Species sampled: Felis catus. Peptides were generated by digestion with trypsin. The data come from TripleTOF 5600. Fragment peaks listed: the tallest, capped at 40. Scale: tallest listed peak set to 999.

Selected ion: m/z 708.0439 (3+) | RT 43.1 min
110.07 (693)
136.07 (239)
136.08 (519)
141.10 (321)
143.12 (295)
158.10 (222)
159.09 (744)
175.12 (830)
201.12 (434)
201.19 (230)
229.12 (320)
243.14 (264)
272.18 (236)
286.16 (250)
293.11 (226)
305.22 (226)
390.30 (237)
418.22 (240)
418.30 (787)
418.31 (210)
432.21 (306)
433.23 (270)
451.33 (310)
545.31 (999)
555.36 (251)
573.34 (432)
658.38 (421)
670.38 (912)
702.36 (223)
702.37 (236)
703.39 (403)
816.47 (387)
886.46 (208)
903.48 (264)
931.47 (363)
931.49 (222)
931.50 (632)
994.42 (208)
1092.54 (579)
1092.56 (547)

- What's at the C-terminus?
  Arginine (R).

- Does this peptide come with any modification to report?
  Yes, it is modified: an iTRAQ 8-plex tag on the N-terminus.

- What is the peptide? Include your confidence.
  - [iTRAQ8plex]-LHDFNVGGYIEAVLDR | 99%

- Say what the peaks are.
  670.38 is b3+; 175.12 is y1+; 418.30 is b1+; 110.07 is H immonium; 1092.56 is y10+; 573.34 is y5+; 243.14 is y4-NH3++; 555.36 is b2+; 390.30 is a1+; 702.37 is y6+; 931.49 is b5+

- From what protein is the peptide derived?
  Alpha-1,4 glucan phosphorylase (PYGL, A0ABI7VWS2), residues 285 to 300.

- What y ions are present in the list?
  y1, y5, y6 and y10.